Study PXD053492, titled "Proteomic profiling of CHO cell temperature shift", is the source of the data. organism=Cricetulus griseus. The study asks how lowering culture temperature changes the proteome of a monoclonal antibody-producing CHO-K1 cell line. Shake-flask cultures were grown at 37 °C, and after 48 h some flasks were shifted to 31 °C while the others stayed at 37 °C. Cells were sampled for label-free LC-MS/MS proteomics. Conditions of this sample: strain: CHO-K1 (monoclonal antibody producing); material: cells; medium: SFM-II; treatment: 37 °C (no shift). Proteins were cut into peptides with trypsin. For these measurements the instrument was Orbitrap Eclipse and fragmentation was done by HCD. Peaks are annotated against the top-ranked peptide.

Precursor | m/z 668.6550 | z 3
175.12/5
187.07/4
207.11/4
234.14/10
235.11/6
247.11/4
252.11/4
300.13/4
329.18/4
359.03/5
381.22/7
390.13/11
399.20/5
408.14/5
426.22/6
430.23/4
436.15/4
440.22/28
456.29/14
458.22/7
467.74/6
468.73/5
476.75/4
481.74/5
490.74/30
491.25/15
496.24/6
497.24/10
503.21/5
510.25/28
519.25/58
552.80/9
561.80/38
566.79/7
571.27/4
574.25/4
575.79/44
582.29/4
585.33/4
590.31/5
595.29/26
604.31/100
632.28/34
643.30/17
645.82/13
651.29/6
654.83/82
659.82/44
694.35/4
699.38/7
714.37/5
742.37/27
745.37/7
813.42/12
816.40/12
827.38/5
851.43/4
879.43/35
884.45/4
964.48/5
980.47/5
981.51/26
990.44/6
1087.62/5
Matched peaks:
y1: 175.12
b4: 300.13
b5: 399.20
y4: 456.29
y9(2+): 491.25
y10(2+): 571.27
y5: 585.33
y6: 699.38
y7: 813.42
y8: 884.45
y9-17: 964.48
y9: 981.51
Sequence: GGGQVITSYC(+57.02)PANNEPIAR 90%
Molecular formula: C84H134N26O29S
Calculated monoisotopic mass: 2002.9531 Da
Error: -4.9 ppm
Share of listed intensity explained: 11%
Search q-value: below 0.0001
Neutral mass: 2002.943 Da